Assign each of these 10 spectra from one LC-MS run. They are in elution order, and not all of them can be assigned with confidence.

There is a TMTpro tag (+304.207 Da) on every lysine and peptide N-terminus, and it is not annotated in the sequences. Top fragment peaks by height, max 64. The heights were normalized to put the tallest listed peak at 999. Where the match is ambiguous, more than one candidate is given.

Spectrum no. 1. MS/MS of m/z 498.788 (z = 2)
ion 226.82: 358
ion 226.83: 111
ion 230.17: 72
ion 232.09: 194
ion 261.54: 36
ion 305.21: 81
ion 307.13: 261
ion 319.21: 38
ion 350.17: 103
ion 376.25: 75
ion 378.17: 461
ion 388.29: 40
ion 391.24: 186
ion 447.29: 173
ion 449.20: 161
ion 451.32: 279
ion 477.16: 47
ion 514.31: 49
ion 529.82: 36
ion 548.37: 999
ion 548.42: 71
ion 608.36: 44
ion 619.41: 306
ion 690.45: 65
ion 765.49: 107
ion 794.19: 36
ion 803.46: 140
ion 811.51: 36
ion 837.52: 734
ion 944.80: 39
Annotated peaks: none made
Candidate: unknown

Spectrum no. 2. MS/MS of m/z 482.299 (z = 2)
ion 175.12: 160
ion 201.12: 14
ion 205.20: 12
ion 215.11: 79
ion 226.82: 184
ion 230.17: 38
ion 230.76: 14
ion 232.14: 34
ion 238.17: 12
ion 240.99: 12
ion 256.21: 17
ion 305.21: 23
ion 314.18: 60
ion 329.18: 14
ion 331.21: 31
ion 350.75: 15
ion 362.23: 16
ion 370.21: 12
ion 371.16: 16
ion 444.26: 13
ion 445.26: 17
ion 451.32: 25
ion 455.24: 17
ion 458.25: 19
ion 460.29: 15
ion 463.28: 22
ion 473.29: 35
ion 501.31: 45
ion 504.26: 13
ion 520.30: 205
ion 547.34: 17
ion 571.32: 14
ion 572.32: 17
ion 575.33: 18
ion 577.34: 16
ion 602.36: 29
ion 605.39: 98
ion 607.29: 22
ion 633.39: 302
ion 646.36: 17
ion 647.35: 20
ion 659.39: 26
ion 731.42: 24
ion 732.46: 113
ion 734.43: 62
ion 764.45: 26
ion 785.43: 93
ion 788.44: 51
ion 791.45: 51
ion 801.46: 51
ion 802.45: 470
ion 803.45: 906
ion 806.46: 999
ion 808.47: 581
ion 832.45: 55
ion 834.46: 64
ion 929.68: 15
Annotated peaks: 633.39 = b4, 520.30 = b3, 175.12 = y1, 732.46 = b5, 605.39 = a4, 215.11 = y2-NH3, 314.18 = y3-NH3, 501.31 = y5, 473.29 = precursor-H2O²⁺, 232.14 = y2, 331.21 = y3, 602.36 = y6, 305.21 = whole tag, 463.28 = b2, 362.23 = b1
Candidate: GTGIVGR (confidence 85%)
Modifications: only the fixed ones | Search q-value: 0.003 | Source protein: NolG efflux transporter (B9G79_10045, A0A1Z3N8S7) | Protein positions: 500-506

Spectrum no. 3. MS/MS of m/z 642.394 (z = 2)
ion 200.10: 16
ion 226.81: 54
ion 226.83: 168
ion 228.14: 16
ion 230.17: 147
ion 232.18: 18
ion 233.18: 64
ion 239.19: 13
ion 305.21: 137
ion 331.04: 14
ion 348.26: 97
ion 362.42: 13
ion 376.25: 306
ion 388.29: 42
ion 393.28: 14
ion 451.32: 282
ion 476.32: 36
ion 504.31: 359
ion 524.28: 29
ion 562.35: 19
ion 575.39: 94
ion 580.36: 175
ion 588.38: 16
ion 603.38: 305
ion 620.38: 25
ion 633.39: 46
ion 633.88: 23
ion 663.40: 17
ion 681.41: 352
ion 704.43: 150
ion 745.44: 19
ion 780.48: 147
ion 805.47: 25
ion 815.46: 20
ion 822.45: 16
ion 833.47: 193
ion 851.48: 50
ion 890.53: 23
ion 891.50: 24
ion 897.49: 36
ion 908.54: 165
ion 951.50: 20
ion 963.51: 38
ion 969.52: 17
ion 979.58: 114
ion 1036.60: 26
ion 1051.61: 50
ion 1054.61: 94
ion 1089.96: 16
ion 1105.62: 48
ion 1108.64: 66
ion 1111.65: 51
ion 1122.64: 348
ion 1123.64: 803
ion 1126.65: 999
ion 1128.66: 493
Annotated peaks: none made
Candidate: no peptide assigned

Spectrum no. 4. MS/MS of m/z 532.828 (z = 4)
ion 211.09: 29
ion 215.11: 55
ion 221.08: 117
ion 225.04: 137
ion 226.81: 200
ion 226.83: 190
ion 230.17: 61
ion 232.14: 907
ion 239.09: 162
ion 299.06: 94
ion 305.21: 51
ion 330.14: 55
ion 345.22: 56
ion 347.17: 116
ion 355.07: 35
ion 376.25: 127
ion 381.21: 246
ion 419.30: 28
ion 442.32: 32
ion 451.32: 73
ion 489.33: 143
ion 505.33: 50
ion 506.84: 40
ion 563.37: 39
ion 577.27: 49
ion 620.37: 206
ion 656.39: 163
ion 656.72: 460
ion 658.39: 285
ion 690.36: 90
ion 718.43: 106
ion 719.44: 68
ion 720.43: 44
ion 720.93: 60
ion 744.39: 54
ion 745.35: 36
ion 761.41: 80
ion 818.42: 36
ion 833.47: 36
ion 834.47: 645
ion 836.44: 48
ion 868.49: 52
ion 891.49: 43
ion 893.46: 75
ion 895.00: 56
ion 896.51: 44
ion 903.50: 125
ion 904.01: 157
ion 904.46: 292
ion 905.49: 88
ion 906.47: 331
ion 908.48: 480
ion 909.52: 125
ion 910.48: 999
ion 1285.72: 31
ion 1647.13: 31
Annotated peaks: 381.21 = b4²⁺, 761.41 = b4, 451.32 = y1, 744.39 = b4-NH3, 305.21 = whole tag, 506.84 = y3²⁺, 563.37 = y4²⁺, 442.32 = y2²⁺
Candidate: RGQDLELEKK (confidence 85%)
Modifications: only the fixed ones | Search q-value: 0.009

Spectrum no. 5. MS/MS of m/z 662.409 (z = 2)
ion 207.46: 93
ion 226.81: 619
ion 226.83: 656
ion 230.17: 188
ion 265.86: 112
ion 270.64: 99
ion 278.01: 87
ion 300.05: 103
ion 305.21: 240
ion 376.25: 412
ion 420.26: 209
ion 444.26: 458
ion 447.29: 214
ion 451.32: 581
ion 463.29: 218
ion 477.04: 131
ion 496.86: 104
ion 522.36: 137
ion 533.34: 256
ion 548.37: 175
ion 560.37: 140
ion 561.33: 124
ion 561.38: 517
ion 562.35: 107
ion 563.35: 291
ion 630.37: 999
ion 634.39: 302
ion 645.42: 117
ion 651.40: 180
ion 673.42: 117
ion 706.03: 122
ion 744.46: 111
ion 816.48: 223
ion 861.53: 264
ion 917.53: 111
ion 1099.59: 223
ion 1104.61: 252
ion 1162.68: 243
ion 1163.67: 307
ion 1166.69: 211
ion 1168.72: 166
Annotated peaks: 451.32 = y1, 376.25 = b1, 861.53 = y5, 305.21 = whole tag, 463.29 = b2, 651.40 = y3, 673.42 = b4, 645.42 = a4, 744.46 = b5, 562.35 = y2-H2O
Candidate: ASPIAEK (confidence 70%)

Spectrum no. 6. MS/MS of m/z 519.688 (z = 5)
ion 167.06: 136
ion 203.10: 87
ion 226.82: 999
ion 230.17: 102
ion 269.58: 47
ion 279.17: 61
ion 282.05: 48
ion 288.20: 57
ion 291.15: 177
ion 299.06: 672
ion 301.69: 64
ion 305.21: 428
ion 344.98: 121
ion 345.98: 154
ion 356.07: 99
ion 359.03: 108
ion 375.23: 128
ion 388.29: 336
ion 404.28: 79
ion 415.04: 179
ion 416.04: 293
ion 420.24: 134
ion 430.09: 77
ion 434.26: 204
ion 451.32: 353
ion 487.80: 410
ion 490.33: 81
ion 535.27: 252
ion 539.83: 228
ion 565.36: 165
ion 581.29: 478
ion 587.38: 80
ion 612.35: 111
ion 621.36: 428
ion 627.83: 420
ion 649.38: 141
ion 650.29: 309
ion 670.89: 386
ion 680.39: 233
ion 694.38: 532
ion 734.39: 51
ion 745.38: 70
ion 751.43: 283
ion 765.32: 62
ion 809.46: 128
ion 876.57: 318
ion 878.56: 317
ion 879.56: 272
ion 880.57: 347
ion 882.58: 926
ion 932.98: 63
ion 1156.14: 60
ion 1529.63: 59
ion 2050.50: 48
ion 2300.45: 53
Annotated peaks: 621.36 = y10²⁺, 305.21 = whole tag, 627.83 = b6²⁺, 670.89 = y11²⁺, 650.29 = b3, 535.27 = b2, 539.83 = y9²⁺, 420.24 = b1, 809.46 = y7, 375.23 = y3, 612.35 = y10-H2O²⁺, 765.32 = b4, 279.17 = y5-H2O²⁺
Candidate: DDDDGKVYLRPHTVLSR (confidence 98%)
Modifications: only the fixed ones | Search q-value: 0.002 | Source protein: Bdellovibrio beta-sandwich domain-containing protein (Bd1044, Q6MP24) | Protein positions: 463-479

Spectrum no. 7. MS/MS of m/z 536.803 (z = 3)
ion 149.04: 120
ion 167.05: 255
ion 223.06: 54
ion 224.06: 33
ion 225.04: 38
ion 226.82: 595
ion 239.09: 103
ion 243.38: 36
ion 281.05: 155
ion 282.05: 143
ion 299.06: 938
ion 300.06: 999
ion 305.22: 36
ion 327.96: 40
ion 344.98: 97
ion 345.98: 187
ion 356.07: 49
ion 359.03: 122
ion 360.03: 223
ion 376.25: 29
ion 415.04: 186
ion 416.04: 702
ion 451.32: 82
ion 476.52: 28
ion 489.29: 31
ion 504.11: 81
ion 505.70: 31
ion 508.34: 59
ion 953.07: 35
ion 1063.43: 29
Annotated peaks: none made
Candidate: none found

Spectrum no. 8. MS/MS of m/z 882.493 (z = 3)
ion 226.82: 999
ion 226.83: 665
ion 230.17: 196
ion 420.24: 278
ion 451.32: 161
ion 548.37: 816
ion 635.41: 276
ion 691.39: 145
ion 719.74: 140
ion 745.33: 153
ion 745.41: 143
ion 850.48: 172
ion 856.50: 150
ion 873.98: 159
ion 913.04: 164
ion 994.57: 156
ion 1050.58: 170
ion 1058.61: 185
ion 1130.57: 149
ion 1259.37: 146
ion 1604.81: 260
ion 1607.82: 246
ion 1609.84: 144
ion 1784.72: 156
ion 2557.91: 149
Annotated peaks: none made
Candidate: not identified

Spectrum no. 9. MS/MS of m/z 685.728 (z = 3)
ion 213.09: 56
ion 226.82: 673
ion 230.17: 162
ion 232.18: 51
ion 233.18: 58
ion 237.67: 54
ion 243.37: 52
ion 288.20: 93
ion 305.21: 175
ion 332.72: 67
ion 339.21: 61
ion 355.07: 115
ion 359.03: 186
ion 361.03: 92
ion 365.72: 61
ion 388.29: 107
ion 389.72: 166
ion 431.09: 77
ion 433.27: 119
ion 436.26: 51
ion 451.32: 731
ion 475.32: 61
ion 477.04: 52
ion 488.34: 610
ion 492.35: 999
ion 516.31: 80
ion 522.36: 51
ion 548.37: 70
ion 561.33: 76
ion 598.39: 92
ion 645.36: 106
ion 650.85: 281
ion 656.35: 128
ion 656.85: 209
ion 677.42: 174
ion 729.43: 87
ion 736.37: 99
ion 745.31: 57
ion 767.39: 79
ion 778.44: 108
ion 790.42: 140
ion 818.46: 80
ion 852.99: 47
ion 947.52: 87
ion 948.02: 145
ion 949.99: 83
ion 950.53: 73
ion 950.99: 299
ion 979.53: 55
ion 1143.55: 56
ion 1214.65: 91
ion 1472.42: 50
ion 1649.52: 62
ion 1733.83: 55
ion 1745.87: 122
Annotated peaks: none made
Candidate: unknown

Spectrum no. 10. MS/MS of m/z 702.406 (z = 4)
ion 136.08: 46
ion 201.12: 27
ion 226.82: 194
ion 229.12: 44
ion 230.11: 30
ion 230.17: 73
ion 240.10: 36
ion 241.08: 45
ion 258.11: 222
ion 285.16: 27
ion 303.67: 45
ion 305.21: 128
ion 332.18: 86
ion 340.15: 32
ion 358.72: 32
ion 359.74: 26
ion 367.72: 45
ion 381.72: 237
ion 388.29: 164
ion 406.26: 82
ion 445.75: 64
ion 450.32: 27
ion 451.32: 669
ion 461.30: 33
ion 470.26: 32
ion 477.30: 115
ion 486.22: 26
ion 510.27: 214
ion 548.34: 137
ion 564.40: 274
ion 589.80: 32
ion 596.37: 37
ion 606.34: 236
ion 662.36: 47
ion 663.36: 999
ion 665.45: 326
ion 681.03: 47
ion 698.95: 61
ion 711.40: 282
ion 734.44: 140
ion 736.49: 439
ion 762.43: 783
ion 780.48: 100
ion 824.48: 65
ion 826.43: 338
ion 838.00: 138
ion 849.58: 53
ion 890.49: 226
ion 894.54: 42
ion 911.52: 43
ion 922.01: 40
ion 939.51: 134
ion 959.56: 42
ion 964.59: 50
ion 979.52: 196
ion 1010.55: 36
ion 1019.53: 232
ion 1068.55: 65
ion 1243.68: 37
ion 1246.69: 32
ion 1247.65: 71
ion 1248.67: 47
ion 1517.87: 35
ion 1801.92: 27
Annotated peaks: none made
Candidate: unknown

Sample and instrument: Taxonomy: Bdellovibrio bacteriovorus HD100. Sample conditions: strain: HD100 and K-12 MG1655; material: cell pellet; genotype: wild type; medium: Ca/HEPES buffer. The enzyme used for digestion was trypsin. Measured on Orbitrap Fusion Lumos.